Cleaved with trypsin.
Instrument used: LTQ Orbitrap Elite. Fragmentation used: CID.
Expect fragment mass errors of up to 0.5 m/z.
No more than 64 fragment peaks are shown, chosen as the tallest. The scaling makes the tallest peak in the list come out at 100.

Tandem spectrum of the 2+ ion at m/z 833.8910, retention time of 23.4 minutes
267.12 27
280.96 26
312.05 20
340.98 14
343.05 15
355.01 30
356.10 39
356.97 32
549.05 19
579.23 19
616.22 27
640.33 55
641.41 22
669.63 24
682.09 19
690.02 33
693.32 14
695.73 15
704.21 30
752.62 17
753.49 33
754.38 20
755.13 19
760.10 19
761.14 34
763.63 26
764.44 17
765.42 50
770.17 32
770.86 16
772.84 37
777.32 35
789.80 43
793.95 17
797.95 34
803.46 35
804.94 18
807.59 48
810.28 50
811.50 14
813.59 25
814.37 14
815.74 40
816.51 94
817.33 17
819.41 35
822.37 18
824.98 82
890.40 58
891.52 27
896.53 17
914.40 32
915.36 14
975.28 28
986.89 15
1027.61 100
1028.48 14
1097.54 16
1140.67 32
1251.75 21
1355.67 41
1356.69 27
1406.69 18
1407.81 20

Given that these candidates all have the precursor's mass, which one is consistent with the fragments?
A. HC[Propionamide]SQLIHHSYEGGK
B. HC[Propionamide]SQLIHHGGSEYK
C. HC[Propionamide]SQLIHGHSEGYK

Candidate A. Ion matches (b and y): 13 for A, 11 for B and 11 for C.

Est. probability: 0.90
Peak identities: 312.05 (b2) | 640.33 (y6 or b5) | 753.49 (b6) | 754.38 (b6 iso1) | 761.14 (b13^2) | 765.42 (y13^2) | 777.32 (y7) | 824.98 (prec-H2O^2) | 890.40 (b7) | 891.52 (b7 iso1) | 896.53 (y8-H2O) | 914.40 (y8) | 915.36 (y8 iso1) | 1027.61 (y9) | 1028.48 (y9 iso1) | 1097.54 (b9-NH3) | 1140.67 (y10) | 1251.75 (y11-NH3) | 1355.67 (y12) | 1356.69 (y12 iso1) | 1406.69 (b11) | 1407.81 (b11 iso1)